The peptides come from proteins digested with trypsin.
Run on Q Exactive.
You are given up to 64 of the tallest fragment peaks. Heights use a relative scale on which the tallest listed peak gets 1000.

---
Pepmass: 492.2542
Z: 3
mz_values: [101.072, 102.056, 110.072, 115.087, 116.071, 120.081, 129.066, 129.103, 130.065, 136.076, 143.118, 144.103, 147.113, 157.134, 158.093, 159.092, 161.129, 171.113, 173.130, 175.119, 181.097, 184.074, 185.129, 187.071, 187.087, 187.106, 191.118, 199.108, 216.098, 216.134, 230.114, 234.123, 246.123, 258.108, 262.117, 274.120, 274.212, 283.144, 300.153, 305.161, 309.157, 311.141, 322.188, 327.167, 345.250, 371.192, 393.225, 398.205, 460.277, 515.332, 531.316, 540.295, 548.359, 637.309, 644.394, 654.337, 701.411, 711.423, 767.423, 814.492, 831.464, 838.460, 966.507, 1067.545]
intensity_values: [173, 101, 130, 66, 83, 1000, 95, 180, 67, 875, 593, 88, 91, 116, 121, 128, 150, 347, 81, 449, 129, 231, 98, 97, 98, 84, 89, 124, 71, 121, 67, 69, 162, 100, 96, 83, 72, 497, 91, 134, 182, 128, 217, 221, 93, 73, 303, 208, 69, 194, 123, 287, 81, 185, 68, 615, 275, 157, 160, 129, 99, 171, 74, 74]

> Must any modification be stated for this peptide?
No.

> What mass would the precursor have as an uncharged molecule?
(m/z − 1.00728) × 3 = 1473.741 Da.

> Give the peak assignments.
175.119 is y1, 322.188 is y2, 393.225 is y3, 540.295 is y4, 654.337 is y5, 767.423 is y6, 838.460 is y7, 966.507 is y8, 311.141 is b2, 158.093 is y1-NH3, 305.161 is y2-NH3, 283.144 is a2, 157.134 is AL-CO internal, 171.113 is PT-CO internal, 181.097 is PT-H2O internal, 185.129 is AL internal, 199.108 is PT internal, 230.114 is TQ internal, 234.123 is NF-CO internal, 262.117 is NF internal, 309.157 is PTQ-H2O internal, 327.167 is PTQ internal, 398.205 is PTQA internal, 101.072 is immonium Q, 120.081 is immonium F, 136.076 is immonium Y

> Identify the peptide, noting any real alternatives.
YFPTQALNFAFR, probability 99%

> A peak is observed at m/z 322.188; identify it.
m/z 322.188: y2, the last 2 residues (FR), charge 1+.

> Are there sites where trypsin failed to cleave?
None.

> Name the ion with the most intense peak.
The annotation at m/z 120.081 is immonium F, which stands for the immonium ion of phenylalanine.

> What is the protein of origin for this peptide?
ADP,ATP carrier protein (aac, P02723), residues 87 to 98.